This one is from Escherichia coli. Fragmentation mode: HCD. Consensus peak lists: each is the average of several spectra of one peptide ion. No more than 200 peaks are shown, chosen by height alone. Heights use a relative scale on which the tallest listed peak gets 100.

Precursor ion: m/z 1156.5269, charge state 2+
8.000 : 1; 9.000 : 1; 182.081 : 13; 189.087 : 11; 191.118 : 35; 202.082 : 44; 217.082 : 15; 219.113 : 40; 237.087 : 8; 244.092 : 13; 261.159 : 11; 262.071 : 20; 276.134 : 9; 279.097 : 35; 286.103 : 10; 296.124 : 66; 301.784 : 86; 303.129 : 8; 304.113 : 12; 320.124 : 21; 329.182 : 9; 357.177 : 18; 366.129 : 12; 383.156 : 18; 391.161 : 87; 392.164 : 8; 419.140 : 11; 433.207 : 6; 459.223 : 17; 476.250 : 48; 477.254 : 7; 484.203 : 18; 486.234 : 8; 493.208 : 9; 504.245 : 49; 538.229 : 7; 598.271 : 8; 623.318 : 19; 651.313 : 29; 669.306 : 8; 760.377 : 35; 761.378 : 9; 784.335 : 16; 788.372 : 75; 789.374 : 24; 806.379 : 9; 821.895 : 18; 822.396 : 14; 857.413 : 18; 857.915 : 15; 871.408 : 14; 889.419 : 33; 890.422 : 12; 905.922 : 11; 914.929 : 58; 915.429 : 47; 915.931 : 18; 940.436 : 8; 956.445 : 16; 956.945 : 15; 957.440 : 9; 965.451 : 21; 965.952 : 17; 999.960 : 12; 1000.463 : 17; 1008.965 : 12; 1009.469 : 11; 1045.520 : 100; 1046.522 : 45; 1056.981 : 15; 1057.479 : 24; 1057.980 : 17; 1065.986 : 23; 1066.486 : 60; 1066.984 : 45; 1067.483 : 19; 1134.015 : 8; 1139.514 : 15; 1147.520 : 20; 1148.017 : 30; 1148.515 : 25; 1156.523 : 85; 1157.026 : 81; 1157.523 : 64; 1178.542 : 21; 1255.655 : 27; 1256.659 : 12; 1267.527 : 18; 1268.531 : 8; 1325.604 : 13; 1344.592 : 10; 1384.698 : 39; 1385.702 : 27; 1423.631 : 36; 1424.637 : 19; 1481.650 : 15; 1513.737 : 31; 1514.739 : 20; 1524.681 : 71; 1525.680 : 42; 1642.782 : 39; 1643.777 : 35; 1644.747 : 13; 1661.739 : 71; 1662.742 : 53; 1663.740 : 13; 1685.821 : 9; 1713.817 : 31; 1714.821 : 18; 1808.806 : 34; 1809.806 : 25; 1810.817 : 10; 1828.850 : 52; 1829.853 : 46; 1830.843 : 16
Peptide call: FAGDLFHTRPLEEEADTSNY
Estimated probability: 99%
Not ruled out: n/a
Formula: C102H146N26O36; Share of listed intensity explained: 85%; Species: Escherichia coli
Fragment annotation: y1 at 182.081 | y2 at 296.124 | y3 at 383.156 | y4 at 484.203 | y11 at 1267.527 | y12 at 1423.631 | y13 at 1524.681 | y14 at 1661.739 | y15 at 1808.806 | b2 at 219.113 | b3 at 276.134 | b4 at 391.161 | b5 at 504.245 | b6 at 651.313 | b7 at 788.372 | b8 at 889.419 | b9 at 1045.520 | b11 at 1255.655 | b12 at 1384.698 | b13 at 1513.737 | b14 at 1642.782 | b14^2 at 821.895 | b15 at 1713.817 | b15^2 at 857.413 | b16 at 1828.850 | b16^2 at 914.929 | b17^2 at 965.451 | b18^2 at 1008.965 | b19^2 at 1065.986 | y2-NH3 at 279.097 | y3-NH3 at 366.129 | b5-H2O at 486.234 | b8-H2O at 871.408 | b16-H2O^2 at 905.922 | b17-H2O^2 at 956.445 | b18-H2O^2 at 999.960 | b18-NH3^2 at 1000.463 | b19-H2O^2 at 1056.981 | b19-NH3^2 at 1057.479 | a2 at 191.118 | a5 at 476.250 | a6 at 623.318 | a7 at 760.377 | a15 at 1685.821 | parent-H2O^2 at 1147.520 | parent^2 at 1156.523 | int. TS at 189.087 | int. SN at 202.082 | int. DT at 217.082 | int. AGD at 244.092 | int. LF at 261.159 | int. DTS-H2O at 286.103 | int. TSN at 303.129 | int. DTS at 304.113 | int. AGDL at 357.177 | int. GDLF at 433.207 | int. PLEEE at 598.271 | int. PLEEEA at 669.306 | b4 M+1 at 392.164 | a5 M+1 at 477.254 | a7 M+1 at 761.378 | b7 M+1 at 789.374 | b14^2 M+1 at 822.396 | b15^2 M+1 at 857.915 | b8 M+1 at 890.422 | b16^2 M+1 at 915.429 | b16^2 M+2 at 915.931 | b17-H2O^2 M+1 at 956.945 | b17-H2O^2 M+2 at 957.440 | b17^2 M+1 at 965.952 | b18^2 M+1 at 1009.469 | b9 M+1 at 1046.522 | b19-NH3^2 M+1 at 1057.980 | parent-H2O^2 M+1 at 1148.017 | parent-H2O^2 M+2 at 1148.515 | parent^2 M+1 at 1157.026 | parent^2 M+2 at 1157.523 | b11 M+1 at 1256.659 | y11 M+1 at 1268.531 | b12 M+1 at 1385.702 | y12 M+1 at 1424.637 | b13 M+1 at 1514.739 | y13 M+1 at 1525.680 | b14 M+1 at 1643.777 | y14 M+1 at 1662.742 | y14 M+2 at 1663.740 | b15 M+1 at 1714.821 | y15 M+1 at 1809.806 | y15 M+2 at 1810.817 | b16 M+1 at 1829.853 | b16 M+2 at 1830.843